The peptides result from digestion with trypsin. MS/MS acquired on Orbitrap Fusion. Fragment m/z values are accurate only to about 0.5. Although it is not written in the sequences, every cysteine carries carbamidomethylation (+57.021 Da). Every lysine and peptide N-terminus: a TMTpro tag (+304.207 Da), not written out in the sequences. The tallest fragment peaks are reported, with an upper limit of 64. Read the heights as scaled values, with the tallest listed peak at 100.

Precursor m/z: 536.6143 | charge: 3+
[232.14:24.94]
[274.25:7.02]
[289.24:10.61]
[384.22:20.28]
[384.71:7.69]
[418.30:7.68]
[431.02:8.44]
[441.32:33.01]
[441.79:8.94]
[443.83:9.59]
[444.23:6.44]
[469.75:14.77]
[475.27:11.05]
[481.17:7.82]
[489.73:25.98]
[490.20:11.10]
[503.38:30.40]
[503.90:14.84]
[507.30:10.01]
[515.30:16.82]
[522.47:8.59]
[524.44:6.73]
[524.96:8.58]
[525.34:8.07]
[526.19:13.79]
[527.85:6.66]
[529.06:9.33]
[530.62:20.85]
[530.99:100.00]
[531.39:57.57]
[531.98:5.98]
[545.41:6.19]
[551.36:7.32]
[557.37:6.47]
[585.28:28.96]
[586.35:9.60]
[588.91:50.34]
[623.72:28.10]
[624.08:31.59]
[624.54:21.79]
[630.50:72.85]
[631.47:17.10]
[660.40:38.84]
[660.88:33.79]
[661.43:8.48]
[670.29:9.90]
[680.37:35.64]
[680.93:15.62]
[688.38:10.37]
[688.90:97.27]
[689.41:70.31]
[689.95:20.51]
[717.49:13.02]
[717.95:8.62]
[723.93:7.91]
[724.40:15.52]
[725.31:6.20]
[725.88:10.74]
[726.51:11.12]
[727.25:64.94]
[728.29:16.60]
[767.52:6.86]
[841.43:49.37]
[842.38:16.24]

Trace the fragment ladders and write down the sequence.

Converting the precursor at m/z 536.6143 (3+) to neutral mass gives 1606.821 Da.

Starting from water plus a proton (19.018), the y series reads from the C-terminus:
y2 232.14: +213.12 = a gap (could be G + R, or N + V, in either order)
y4 507.30: +275.16 = a gap (could be C(+57.02) + D, or F + Q, or M(+15.99) + Q, in either order)
y5 670.29: +162.99 = Y
y6 727.25: +56.96 = G
y7 841.43: +114.18 = N
Beyond the last y ion, up to the whole peptide (MH+): 766.40 = residues left unassigned

Starting from a proton (1.007), the b series reads from the N-terminus:
b1 418.30: +417.29 = L/I with the terminal +304.21
b2 531.39: +113.09 = L/I
b3 630.50: +99.11 = V
b4 767.52: +137.02 = H

Combined: LLVHNGY[275.16 Da][213.12 Da]. These steps give only the mass of each gap. I and L are not distinguished.

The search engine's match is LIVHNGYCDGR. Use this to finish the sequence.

275.16: C[Carbamidomethyl]D, 275.058 by calculation
213.12: GR, 213.123 by calculation
Total: 1606.821 Da calculated, 1606.821 Da from the precursor.

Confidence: very high, 99%
Ion assignments:
y2: 232.14
b4(2+): 384.22
b1: 418.30
b5(2+): 441.32
b6(2+): 469.75
y8(2+): 489.73
a2: 503.38
y4: 507.30
precursor-H2O(3+): 530.99
b2: 531.39
b7(2+): 551.36
b3: 630.50
y5: 670.29
b9(2+): 688.90
b10(2+): 717.49
y6: 727.25
y6+i: 728.29
b4: 767.52
y7: 841.43
y7+i: 842.38